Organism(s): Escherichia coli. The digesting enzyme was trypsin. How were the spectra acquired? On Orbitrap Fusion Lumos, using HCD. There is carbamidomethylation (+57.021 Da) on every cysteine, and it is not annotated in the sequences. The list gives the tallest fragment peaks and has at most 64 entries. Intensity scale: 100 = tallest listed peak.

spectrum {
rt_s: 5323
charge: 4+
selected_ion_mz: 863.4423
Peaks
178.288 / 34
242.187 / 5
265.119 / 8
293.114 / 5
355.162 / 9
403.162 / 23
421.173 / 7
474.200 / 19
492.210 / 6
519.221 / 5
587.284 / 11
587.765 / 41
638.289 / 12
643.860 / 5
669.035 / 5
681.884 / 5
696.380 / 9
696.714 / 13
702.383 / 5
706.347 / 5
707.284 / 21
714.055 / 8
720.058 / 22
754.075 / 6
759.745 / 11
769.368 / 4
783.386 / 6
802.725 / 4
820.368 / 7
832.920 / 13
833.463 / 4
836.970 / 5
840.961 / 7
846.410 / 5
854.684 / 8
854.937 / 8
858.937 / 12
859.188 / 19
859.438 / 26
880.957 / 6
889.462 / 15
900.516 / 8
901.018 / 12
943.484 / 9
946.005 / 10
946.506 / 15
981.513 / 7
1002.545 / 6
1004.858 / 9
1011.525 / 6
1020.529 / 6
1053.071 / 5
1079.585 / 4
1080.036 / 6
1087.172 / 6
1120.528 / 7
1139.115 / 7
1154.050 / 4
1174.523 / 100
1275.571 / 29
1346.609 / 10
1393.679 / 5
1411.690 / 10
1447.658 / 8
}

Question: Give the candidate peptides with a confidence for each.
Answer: EYQAIEQLAEHVPGVLLLTATPEQLGMESHF (high, 99%)

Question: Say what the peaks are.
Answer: y4 (519.221), y6 (707.284), y7 (820.368), y10 (1174.523), y10++ (587.765), y11 (1275.571), y11++ (638.289), y12 (1346.609), y13 (1447.658), y19++ (1020.529), b2 (293.114), b3 (421.173), b4 (492.210), b12 (1411.690), b12++ (706.347), b14++ (783.386), b15++ (832.920), b16++ (889.462), b17++ (946.005), b18++ (1002.545), b19++ (1053.071), b21++ (1139.115), y19-H2O++ (1011.525), b3-H2O (403.162), b4-H2O (474.200), b5-H2O (587.284), b12-H2O (1393.679), b16-NH3++ (880.957), b20-H2O++ (1079.585), a2 (265.119), parent-H2O++++ (858.937), parent-NH3++++ (859.188), int. PEQ (355.162), parent-NH3++++ isotope (859.438), b17++ isotope (946.506)

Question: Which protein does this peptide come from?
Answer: RNA polymerase-associated protein RapA (rapA, P60241), residues 295 to 325.

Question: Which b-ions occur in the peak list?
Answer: b2, b3, b4, b12, b14, b15, b16, b17, b18, b19 and b21.